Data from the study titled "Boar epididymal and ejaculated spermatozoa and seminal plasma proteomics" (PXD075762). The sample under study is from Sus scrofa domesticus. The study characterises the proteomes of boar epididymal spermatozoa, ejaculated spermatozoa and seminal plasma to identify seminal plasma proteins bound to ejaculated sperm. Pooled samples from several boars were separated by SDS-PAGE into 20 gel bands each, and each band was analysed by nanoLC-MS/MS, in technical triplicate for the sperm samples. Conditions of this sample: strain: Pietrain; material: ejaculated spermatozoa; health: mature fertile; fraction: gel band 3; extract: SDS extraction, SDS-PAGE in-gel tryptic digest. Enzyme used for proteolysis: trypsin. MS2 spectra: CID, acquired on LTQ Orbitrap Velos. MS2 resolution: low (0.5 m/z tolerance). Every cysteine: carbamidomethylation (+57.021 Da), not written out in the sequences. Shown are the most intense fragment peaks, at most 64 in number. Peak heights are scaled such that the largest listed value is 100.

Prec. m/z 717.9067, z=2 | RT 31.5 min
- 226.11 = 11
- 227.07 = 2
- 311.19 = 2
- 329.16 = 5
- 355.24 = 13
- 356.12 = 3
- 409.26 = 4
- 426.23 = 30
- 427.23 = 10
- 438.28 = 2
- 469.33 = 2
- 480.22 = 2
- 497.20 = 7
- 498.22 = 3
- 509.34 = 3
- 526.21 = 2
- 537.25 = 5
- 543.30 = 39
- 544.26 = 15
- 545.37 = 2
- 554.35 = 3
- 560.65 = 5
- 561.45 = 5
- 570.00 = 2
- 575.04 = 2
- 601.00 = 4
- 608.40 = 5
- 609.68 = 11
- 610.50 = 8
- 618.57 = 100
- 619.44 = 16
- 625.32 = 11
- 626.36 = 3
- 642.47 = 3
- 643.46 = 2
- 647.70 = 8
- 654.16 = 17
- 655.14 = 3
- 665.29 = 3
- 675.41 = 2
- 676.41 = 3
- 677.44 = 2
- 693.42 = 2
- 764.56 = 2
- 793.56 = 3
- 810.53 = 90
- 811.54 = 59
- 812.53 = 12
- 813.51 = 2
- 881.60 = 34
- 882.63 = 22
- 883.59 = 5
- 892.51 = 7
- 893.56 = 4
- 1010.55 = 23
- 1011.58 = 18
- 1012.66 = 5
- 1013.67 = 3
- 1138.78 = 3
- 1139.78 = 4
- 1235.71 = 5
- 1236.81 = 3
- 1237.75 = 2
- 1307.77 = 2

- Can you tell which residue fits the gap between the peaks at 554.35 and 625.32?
  Peak-to-peak difference 70.97; matches alanine (A), residue mass 71.04.

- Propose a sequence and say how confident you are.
  1) KAPQEAPAVPALSR, probability 0.99

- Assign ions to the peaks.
  537.25 is b5-NH3, 543.30 is y5, 544.26 is y5+i, 554.35 is b5, 570.00 is y11^2, 608.40 is b6-NH3, 618.57 is y12^2, 625.32 is b6, 626.36 is b6+i, 642.47 is y6, 654.16 is y13^2, 810.53 is y8, 811.54 is y8+i, 881.60 is y9, 882.63 is y9+i, 892.51 is b9, 893.56 is b9+i, 1010.55 is y10, 1011.58 is y10+i, 1138.78 is y11, 1235.71 is y12, 1236.81 is y12+i

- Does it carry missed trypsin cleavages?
  missed=1; after K1.

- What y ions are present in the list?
  y5, y6, y8, y9, y10, y11, y12 and y13.

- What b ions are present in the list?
  b5, b6 and b9.

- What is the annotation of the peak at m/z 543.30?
  At m/z 543.30 the ion is y5, which denotes the last 5 residues (PALSR), charge 1+.